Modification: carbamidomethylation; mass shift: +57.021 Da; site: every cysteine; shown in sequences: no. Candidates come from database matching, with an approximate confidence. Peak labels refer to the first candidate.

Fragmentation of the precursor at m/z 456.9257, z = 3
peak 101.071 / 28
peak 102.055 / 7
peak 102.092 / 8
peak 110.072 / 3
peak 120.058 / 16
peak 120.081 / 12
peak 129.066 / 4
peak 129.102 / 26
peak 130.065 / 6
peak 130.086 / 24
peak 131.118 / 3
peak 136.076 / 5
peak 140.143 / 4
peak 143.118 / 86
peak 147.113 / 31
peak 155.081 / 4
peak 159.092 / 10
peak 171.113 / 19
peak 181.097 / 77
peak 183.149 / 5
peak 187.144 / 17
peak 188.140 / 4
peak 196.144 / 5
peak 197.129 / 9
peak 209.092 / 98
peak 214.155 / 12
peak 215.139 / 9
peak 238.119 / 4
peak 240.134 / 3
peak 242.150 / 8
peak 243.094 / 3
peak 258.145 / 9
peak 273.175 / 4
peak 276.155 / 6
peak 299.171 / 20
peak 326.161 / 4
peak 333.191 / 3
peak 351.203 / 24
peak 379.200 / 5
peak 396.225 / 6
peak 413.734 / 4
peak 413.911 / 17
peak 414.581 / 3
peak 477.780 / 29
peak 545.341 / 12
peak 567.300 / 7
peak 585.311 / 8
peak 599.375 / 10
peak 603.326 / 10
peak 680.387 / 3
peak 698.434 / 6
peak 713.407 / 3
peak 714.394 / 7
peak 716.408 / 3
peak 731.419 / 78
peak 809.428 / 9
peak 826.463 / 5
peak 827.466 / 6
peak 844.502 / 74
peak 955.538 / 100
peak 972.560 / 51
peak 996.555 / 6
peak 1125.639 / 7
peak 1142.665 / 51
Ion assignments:
- y1 +K, 147.113
- y2 +E, 276.155
- y4 +RI, 545.341
- y4++, 273.175
- y5 +W, 731.419
- y6 +I, 844.502
- y7 +Q, 972.560
- y9 +GL, 1142.665
- y10+++ +P, 413.911
- y1-H2O, 129.102
- y1-NH3, 130.086
- y2-H2O, 258.145
- y5-H2O, 713.407
- y5-NH3, 714.394
- y7-NH3, 955.538
- y7-H2O++, 477.780
- y9-NH3, 1125.639
- b2-H2O, 209.092
- b4-H2O, 379.200
- a1, 102.055
- internal GL-CO, 143.118
- internal PG, 155.081
- internal GL, 171.113
- internal LQ-CO, 214.155
- internal LQ, 242.150
- internal GLQ, 299.171
- internal PGLQ, 396.225
- internal WRIE, 585.311
- immonium Q, 101.071
- immonium W, 159.092
Rank 1: EPGLQIWRIEK
Est. probability: 0.99
PTMs: none
Monoisotopic mass: 1367.7561 Da
Error: -0.6 ppm
Bonds covered: 8 of 10
Taxon: Danio rerio
Residues whose order the peaks leave open: G3-L4, R8-I9

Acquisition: The sample was sourced from Danio rerio. 25 larval heads lysed in LYSE buffer with beads and sonication; iST kit (PreOmics) digestion; C18 nano-LC (Ultimate 3000 RSLCnano) on Q Exactive, HCD; MaxQuant label-free quantification. Conditions of this sample: material: larval heads. For digestion, trypsin was used. Mass spectrometer: Q Exactive. Processing: isotope clusters collapsed and converted to charge 1; other peaks left as measured.